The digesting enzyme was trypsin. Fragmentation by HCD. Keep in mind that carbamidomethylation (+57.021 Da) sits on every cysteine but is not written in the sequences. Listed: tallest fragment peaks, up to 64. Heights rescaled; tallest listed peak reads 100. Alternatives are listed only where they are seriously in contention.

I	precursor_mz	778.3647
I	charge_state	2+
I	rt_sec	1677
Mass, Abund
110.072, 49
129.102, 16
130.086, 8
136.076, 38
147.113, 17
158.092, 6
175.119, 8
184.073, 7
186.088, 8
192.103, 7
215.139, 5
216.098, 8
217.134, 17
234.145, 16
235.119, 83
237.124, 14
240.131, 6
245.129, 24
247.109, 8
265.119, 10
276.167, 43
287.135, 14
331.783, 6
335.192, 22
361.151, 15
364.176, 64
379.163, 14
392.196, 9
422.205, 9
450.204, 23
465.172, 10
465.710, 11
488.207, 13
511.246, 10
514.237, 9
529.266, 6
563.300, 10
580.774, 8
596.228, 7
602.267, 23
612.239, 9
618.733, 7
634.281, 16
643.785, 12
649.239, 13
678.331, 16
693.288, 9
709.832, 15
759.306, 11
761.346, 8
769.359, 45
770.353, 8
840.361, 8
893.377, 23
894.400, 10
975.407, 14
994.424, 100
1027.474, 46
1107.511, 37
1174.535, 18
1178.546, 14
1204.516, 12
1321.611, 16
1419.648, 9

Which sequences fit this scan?
HPFFPHDDIDTSK
Certainty: 99%

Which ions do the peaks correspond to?
| m/z | ion |
|---|---|
| 110.07 | imm H |
| 129.10 | y1-H2O |
| 130.09 | y1-NH3 |
| 147.11 | y1 |
| 217.13 | int PF-CO |
| 234.15 | y2 |
| 235.12 | b2 |
| 245.13 | int PF |
| 335.19 | y3 |
| 364.18 | b3-H2O |
| 392.20 | int PFF |
| 465.17 | int PHDD |
| 465.71 | y8(2+) |
| 488.21 | b8-H2O(2+) |
| 511.25 | b4-H2O |
| 514.24 | y9(2+) |
| 563.30 | y5 |
| 602.27 | b10-H2O(2+) |
| 678.33 | y6 |
| 693.29 | int PHDDID |
| 709.83 | y12(2+) |
| 769.36 | prec-H2O(2+) |
| 975.41 | b8-H2O |
| 1027.47 | y9 |
| 1174.54 | y10 |
| 1321.61 | y11 |

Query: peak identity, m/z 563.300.
You are looking at y5 at m/z 563.300, which corresponds to the last 5 residues (IDTSK), charge 1+.

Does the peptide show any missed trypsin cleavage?
There are none.

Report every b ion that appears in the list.
b2.